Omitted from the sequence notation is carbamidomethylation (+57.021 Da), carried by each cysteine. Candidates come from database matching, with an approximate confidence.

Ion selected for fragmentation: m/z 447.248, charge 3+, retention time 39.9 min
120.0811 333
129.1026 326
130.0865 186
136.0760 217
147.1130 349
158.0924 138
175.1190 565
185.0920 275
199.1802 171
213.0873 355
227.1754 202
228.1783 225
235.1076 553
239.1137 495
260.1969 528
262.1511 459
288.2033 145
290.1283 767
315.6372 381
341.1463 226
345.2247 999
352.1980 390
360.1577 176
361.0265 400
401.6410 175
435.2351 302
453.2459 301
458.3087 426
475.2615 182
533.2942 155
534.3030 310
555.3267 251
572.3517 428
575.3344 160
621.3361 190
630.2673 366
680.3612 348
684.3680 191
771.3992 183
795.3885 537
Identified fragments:
m/z 158.0924: y1-NH3
m/z 175.1190: y1
m/z 239.1137: b2
m/z 288.2033: y2
m/z 345.2247: y3
m/z 352.1980: b3
m/z 435.2351: b4-H2O
m/z 453.2459: b4
m/z 458.3087: y4
m/z 534.3030: b5-H2O
m/z 555.3267: y5-NH3
m/z 572.3517: y5
m/z 621.3361: b6-H2O
m/z 684.3680: y6-NH3
m/z 771.3992: y7-NH3
Call: THITVSENLGLR
Probability correct: 99%
Formula: C57H98N18O19 | Calculated monoisotopic mass: 1338.7256 Da | Backbone bonds with an ion: 8 of 11 | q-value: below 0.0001 | Neutral mass: 1338.722 Da | Residues whose order the peaks leave open: T1-H2, V5-E7

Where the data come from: Sample species: Moorella thermoacetica ATCC 39073. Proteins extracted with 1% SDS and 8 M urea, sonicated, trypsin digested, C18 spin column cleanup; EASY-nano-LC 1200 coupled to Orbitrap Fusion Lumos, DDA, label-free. Recorded for this sample: strain: ATCC 39073. Digest: trypsin. Precursors were fragmented using HCD; instrument: Orbitrap Fusion Lumos.